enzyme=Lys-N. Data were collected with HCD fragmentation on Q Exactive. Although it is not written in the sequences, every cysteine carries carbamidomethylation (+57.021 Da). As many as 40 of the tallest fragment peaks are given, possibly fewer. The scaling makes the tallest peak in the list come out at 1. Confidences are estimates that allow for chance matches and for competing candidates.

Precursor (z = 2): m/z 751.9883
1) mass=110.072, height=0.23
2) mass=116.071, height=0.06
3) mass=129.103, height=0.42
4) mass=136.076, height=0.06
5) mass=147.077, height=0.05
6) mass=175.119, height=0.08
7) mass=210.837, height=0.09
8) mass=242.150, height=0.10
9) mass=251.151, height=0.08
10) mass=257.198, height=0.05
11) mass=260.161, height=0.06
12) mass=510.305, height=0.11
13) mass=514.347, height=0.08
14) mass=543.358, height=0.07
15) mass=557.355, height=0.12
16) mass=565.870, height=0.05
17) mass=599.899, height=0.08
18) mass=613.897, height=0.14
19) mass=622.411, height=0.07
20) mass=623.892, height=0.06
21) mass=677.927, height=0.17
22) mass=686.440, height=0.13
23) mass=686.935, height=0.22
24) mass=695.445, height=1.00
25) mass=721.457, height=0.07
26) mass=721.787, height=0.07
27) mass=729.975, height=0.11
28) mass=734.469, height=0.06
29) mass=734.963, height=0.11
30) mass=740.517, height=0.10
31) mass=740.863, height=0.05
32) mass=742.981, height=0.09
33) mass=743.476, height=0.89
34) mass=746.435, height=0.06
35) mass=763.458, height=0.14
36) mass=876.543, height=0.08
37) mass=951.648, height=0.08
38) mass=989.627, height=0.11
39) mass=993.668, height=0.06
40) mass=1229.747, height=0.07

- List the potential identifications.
  KKTRIIPRHLQL - secure, 99%

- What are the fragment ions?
  prec-NH3²⁺: 743.476
H immonium: 110.072
b11-NH3²⁺: 677.927
b10-NH3²⁺: 613.897
y6: 763.458
b11²⁺: 686.440
b9-NH3²⁺: 557.355
y4: 510.305
y8: 989.627
y2-H2O: 242.150
b6: 740.517
prec-H2O²⁺: 742.981
internal-HL: 251.151
y7: 876.543
b4: 514.347
b10²⁺: 622.411
y10-NH3: 1229.747
y10²⁺: 623.892
y6-NH3: 746.435
y2: 260.161
b8: 993.668
b2: 257.198
b9²⁺: 565.870

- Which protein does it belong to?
  Histone H2A (BOX15_Mlig008896g1, A0A267E4M0), residues 127 to 138 (other genes whose proteins hold it: 8).

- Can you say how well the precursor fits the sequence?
  The m/z should be 751.9857 in theory, so the error is +3.4 ppm.

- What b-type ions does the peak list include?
  b2, b4, b6, b8, b9, b10 and b11.

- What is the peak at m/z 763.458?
  m/z 763.458 is labelled y6, which refers to the last 6 residues (PRHLQL), charge 1+.